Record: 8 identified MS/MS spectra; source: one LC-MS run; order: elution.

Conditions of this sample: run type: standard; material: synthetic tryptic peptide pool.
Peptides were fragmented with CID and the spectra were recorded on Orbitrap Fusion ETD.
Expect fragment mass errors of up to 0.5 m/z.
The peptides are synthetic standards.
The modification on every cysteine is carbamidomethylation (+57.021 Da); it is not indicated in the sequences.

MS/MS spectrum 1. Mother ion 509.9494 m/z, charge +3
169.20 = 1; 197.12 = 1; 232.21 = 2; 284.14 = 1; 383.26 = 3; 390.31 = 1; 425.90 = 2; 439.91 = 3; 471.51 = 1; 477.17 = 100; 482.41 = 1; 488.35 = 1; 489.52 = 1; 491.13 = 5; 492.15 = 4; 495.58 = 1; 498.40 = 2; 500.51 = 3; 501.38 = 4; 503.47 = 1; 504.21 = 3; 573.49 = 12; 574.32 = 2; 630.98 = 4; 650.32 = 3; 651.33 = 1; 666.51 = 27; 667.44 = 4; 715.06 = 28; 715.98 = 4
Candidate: VPADLRLISAQGCK
Match confidence: strong
Explained peaks: 439.91 b8(2+), 477.17 y13(3+), 504.21 parent-18(3+), 573.49 y10(2+), 630.98 y11(2+), 650.32 y6, 651.33 y6 iso1, 666.51 y12(2+), 715.06 y13(2+)

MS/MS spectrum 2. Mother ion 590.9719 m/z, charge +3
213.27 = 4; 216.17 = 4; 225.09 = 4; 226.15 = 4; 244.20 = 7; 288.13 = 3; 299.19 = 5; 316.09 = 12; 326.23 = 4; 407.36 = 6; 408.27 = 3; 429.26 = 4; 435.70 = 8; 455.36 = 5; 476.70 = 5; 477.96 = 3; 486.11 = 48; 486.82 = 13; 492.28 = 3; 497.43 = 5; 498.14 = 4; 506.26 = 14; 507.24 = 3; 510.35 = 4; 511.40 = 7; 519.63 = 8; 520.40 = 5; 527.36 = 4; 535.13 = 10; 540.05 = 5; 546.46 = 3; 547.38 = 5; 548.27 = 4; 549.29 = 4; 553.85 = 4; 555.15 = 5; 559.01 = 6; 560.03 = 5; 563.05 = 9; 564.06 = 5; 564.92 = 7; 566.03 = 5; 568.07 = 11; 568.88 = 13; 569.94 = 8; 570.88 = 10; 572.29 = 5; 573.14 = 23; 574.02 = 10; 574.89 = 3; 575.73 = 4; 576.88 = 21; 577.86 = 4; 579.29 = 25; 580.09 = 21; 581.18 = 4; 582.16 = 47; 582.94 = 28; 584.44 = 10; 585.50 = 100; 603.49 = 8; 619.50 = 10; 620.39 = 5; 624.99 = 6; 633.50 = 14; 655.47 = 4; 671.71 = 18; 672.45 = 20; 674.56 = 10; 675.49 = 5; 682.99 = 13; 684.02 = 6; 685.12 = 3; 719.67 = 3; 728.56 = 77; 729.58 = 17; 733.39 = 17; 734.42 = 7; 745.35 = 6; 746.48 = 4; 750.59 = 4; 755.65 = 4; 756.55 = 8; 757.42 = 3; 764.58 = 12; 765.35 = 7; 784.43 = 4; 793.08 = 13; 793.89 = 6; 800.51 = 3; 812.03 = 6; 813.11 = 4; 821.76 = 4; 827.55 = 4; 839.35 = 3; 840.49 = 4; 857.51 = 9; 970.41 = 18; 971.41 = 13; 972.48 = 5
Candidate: WEIHAYTHNLVYPK
Match confidence: very strong
Explained peaks: 244.20 y2, 288.13 a2, 316.09 b2, 429.26 b3, 486.11 y8(2+) or y12(3+), 506.26 y4, 507.24 y4 iso1, 568.07 y9(2+) or b9-18(2+), 576.88 b9(2+), 619.50 y5, 620.39 y5 iso1, 633.50 b10(2+), 671.71 y11(2+), 682.99 b11(2+), 728.56 y12(2+), 733.39 y6, 734.42 y6 iso1, 764.58 b12(2+), 793.08 y13(2+)

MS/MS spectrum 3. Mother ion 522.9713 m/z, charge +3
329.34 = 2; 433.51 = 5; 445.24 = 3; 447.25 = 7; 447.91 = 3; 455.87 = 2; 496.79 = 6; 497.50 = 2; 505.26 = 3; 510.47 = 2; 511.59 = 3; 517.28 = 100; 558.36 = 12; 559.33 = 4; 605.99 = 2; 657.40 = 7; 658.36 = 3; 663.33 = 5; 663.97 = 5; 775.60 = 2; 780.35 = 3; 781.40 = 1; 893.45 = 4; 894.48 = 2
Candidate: QLDGIRNIVLSNPK
Match confidence: strong
Explained peaks: 445.24 y4, 505.26 b9(2+), 517.28 parent-18(3+), 558.36 y5, 559.33 y5 iso1, 657.40 y6, 658.36 y6 iso1, 663.33 y12(2+), 893.45 b8-17, 894.48 b8-17 iso1

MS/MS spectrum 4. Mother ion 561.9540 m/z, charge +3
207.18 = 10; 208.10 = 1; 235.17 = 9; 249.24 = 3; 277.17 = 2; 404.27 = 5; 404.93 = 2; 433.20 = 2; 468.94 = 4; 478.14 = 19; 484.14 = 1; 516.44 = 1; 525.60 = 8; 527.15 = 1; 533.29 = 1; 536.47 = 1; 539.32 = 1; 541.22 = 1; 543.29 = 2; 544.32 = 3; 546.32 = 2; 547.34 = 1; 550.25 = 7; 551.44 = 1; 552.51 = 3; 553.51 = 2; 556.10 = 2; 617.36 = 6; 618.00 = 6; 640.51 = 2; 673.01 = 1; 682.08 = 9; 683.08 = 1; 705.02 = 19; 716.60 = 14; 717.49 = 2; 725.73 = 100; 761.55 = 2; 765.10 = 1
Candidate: SFSELALETRFNNR
Match confidence: very strong
Explained peaks: 207.18 a2, 235.17 b2, 404.27 y6(2+), 468.94 y7(2+), 478.14 y12-18(3+), 525.60 y8(2+), 546.32 b5-18, 550.25 y4, 551.44 y4 iso1, 682.08 y11(2+), 716.60 y12-18(2+), 725.73 y12(2+)

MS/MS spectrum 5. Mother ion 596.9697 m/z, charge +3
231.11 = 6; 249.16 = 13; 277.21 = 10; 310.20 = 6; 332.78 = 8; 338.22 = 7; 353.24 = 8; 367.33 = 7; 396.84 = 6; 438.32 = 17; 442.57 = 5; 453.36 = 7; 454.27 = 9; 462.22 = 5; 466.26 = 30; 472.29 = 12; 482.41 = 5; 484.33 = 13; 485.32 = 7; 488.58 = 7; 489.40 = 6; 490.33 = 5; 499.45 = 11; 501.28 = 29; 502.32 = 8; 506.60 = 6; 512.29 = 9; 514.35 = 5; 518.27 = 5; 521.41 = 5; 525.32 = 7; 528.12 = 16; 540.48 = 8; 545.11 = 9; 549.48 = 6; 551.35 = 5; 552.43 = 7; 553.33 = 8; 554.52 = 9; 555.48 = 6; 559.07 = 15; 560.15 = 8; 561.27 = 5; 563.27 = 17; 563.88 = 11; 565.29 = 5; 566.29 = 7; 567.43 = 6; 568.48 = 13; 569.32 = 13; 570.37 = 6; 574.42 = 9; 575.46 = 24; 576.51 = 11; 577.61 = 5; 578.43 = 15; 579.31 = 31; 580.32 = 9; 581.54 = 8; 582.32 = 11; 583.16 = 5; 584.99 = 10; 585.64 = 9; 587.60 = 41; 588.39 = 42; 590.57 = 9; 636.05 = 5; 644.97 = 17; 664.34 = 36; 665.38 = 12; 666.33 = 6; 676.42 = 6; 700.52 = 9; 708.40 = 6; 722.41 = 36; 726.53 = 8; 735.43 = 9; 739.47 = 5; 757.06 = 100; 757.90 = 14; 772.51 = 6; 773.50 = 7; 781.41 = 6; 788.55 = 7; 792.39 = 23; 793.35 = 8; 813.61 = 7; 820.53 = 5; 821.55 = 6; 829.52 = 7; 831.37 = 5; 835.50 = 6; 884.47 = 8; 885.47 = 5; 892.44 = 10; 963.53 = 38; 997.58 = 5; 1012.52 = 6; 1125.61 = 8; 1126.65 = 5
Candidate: YIIEHIDLGAYYYR
Match confidence: very strong
Explained peaks: 249.16 a2, 277.21 b2, 332.78 y4(2+), 338.22 y2, 453.36 y7(2+), 484.33 y3-17, 499.45 b8(2+), 501.28 y3, 502.32 y3 iso1, 528.12 b9(2+), 554.52 b10-18(2+), 563.27 b10(2+), 644.97 b11(2+), 664.34 y4, 665.38 y4 iso1, 700.52 y11(2+), 726.53 b12(2+), 735.43 y5, 757.06 y12(2+), 792.39 y6, 793.35 y6 iso1, 813.61 y13(2+), 884.47 b7, 885.47 b7 iso1, 997.58 b8, 1125.61 b10, 1126.65 b10 iso1

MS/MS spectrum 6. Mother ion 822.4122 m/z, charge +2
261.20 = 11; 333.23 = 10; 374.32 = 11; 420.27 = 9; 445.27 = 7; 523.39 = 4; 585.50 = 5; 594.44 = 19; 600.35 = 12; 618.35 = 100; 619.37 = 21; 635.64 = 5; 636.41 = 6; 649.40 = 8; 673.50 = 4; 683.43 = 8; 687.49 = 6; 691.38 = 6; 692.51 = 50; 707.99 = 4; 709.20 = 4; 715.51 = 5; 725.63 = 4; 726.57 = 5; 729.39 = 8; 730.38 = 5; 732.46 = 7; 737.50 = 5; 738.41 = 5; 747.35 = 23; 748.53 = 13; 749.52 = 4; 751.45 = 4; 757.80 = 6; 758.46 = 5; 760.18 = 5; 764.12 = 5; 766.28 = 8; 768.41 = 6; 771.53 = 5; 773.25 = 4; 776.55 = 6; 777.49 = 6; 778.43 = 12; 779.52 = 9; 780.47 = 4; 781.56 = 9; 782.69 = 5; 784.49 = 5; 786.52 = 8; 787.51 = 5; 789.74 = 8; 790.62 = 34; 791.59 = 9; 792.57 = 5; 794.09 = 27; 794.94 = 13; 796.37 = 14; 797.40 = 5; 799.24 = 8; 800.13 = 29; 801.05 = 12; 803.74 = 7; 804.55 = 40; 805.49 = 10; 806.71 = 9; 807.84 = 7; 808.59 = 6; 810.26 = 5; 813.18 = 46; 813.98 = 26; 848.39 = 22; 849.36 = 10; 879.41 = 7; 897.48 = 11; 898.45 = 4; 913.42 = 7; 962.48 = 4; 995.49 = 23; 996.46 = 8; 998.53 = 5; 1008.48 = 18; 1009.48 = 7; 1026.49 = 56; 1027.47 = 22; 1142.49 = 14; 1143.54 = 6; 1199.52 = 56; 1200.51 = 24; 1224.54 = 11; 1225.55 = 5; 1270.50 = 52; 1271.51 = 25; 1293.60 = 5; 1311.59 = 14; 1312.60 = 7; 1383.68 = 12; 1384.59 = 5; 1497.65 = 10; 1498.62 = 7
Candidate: FLIAGM(ox)FTEPTSWK
Match confidence: very strong
Explained peaks: 261.20 b2, 333.23 y2, 374.32 b3, 420.27 y3, 445.27 b4, 600.35 y10(2+) or y5-18, 618.35 y5, 619.37 y5 iso1, 649.40 b6, 692.51 y12(2+), 729.39 y6-18, 747.35 y6, 748.53 y6 iso1, 768.41 a7, 778.43 b7-18, 796.37 b7, 797.40 b7 iso1, 813.18 parent-18(2+), 848.39 y7, 849.36 y7 iso1, 879.41 b8-18, 897.48 b8, 898.45 b8 iso1, 995.49 y8, 996.46 y8 iso1, 998.53 a9, 1008.48 b9-18, 1009.48 b9-18 iso1, 1026.49 b9, 1027.47 b9 iso1, 1142.49 y9, 1143.54 y9 iso1, 1199.52 y10, 1200.51 y10 iso1, 1224.54 b11, 1225.55 b11 iso1, 1270.50 y11, 1271.51 y11 iso1, 1293.60 b12-18, 1311.59 b12, 1312.60 b12 iso1, 1383.68 y12, 1384.59 y12 iso1, 1497.65 b13, 1498.62 b13 iso1

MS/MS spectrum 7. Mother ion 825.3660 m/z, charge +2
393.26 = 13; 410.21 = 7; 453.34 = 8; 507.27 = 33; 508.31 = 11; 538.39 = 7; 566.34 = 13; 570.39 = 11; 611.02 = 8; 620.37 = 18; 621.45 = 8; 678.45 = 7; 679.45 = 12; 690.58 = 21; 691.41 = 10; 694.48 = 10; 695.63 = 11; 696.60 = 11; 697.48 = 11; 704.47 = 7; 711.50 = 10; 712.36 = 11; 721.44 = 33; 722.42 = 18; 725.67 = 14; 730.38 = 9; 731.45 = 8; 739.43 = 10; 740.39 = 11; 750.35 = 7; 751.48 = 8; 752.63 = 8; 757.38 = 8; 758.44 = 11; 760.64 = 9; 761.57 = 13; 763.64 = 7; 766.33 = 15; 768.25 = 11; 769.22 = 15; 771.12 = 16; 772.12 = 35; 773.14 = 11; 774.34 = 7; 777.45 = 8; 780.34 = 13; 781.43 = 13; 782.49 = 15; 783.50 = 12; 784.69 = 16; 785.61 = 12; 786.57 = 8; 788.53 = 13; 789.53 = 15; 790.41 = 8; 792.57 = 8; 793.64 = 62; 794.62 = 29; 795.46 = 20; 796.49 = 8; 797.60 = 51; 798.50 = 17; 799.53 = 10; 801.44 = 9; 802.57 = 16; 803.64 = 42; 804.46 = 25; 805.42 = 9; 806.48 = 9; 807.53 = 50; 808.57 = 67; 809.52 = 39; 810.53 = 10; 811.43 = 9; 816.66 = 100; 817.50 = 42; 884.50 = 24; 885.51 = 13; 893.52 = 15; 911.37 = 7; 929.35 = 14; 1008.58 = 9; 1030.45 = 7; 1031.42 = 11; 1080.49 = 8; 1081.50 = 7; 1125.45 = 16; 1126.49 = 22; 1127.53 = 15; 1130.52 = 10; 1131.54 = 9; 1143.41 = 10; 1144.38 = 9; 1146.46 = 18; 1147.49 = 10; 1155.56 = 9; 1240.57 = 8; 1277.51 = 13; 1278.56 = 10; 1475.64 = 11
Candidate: GDSLMDM(ox)YTLNFAR
Match confidence: strong
Explained peaks: 393.26 y3, 507.27 y4, 508.31 y4 iso1, 620.37 y5, 621.45 y5 iso1, 704.47 y6-17, 721.44 y6, 722.42 y6 iso1, 739.43 y12(2+), 766.33 b7, 816.66 parent-18(2+), 884.50 y7, 885.51 y7 iso1, 911.37 b8-18, 929.35 b8, 1030.45 b9, 1031.42 y8, 1125.45 b10-18, 1143.41 b10, 1144.38 b10 iso1, 1146.46 y9, 1147.49 y9 iso1, 1277.51 y10, 1278.56 y10 iso1, 1475.64 b13

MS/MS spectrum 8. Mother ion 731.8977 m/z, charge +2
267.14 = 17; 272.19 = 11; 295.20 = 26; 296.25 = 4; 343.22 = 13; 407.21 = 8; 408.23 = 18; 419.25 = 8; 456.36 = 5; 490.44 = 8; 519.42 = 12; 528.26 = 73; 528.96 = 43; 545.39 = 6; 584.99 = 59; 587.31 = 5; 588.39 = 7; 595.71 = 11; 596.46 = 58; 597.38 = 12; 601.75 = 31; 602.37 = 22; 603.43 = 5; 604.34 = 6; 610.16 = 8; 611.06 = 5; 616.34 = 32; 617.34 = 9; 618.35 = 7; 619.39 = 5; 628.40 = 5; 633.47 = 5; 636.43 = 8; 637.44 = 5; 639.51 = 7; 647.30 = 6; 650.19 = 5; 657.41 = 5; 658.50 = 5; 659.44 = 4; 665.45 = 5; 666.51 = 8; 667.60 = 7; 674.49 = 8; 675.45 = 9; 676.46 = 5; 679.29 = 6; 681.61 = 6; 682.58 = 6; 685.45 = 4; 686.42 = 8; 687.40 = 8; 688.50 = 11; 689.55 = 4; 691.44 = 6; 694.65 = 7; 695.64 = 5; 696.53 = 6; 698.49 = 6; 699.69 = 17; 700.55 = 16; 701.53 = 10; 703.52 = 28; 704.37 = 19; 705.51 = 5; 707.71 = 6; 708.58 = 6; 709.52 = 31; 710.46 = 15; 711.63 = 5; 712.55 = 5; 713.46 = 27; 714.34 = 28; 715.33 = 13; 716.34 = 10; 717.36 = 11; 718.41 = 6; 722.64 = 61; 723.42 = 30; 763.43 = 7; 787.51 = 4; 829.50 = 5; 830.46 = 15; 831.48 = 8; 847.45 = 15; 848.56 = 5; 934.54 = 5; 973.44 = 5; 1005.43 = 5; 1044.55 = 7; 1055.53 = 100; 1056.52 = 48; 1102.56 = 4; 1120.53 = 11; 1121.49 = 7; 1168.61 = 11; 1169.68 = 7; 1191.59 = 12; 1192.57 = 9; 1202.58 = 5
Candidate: FFLPQTLSWAPR
Match confidence: very strong
Explained peaks: 267.14 a2, 272.19 y2, 295.20 b2, 343.22 y3, 408.23 b3, 519.42 y9-18(2+), 528.26 y9(2+), 584.99 y10(2+), 616.34 y5, 617.34 y5 iso1, 633.47 b5, 717.36 b6-17, 718.41 b6-17 iso1, 722.64 parent-18(2+), 829.50 b7-18, 830.46 y7, 831.48 y7 iso1, 847.45 b7, 848.56 b7 iso1, 934.54 b8, 1055.53 y9, 1056.52 y9 iso1, 1102.56 b9-18, 1120.53 b9, 1121.49 b9 iso1, 1168.61 y10, 1169.68 y10 iso1, 1191.59 b10, 1192.57 b10 iso1